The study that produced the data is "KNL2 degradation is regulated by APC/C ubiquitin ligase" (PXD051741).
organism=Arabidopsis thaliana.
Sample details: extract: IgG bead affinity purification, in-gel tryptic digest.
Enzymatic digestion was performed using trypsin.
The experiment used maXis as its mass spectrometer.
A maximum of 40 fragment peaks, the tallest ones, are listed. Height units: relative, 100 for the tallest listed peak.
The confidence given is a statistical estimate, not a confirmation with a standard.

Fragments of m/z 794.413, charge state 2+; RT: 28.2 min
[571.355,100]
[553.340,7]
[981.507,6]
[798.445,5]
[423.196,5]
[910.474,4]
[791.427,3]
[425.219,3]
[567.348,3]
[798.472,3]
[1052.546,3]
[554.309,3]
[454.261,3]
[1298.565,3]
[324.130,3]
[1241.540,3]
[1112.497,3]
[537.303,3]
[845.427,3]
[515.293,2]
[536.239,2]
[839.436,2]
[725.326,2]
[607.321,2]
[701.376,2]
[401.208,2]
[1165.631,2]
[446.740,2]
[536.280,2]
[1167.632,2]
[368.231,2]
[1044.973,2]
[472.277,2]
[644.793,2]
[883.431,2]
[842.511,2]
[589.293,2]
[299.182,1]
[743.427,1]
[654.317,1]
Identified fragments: 554.309 (y4), 839.436 (y7 +GEV), 910.474 (y8 +A), 981.507 (y9 +A), 1052.546 (y10 +A), 1165.631 (y11 +L), 701.376 (y13^2 +HV), 324.130 (b3 +GEH), 423.196 (b4 +V), 536.280 (b5 +L), 607.321 (b6 +A), 446.740 (y8-18^2)
Top hit: GEHVLAAAGEVHLER [confident, 99%]
Theoretical neutral mass: 1586.8165 Da | Backbone bonds with an ion: 8 of 14 | Neutral mass: 1586.811 Da